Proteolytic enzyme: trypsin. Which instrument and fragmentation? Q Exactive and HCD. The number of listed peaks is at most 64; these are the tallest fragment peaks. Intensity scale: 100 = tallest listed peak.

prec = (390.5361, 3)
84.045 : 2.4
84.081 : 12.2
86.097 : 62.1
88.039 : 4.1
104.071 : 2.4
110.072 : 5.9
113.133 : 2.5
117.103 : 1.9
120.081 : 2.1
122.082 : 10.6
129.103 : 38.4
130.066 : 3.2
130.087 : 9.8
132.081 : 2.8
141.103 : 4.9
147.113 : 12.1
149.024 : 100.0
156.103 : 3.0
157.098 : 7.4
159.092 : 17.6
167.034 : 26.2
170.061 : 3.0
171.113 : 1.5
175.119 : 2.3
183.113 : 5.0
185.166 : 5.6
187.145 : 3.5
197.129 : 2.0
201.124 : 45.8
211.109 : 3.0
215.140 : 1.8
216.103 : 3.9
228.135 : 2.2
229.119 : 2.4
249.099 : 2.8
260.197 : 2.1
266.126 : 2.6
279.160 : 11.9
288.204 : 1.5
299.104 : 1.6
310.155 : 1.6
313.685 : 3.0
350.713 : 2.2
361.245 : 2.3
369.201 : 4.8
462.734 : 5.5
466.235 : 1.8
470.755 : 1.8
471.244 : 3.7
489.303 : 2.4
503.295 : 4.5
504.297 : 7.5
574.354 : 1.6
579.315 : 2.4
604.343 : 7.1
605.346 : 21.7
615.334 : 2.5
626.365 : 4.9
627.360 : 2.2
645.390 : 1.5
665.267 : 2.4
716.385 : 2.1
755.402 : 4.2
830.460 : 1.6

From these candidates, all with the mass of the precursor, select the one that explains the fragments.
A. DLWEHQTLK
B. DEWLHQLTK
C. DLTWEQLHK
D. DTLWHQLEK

Best fit: A

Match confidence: confident, 99%
Assignments: 84.045 -> imm(E-H2O) | 84.081 -> imm(K-NH3) | 86.097 -> imm(L/I) | 88.039 -> a1+ | 110.072 -> imm(H) | 129.103 -> y1-H2O+ | 130.087 -> y1-NH3+ | 147.113 -> y1+ | 159.092 -> imm(W) | 201.124 -> a2+ | 211.109 -> b2-H2O+ | 229.119 -> b2+ | 260.197 -> y2+ | 313.685 -> y5++ | 361.245 -> y3+ | 369.201 -> y6-H2O++ | 462.734 -> y7-NH3++ | 471.244 -> y7++ | 489.303 -> y4+ | 626.365 -> y5+ | 755.402 -> y6+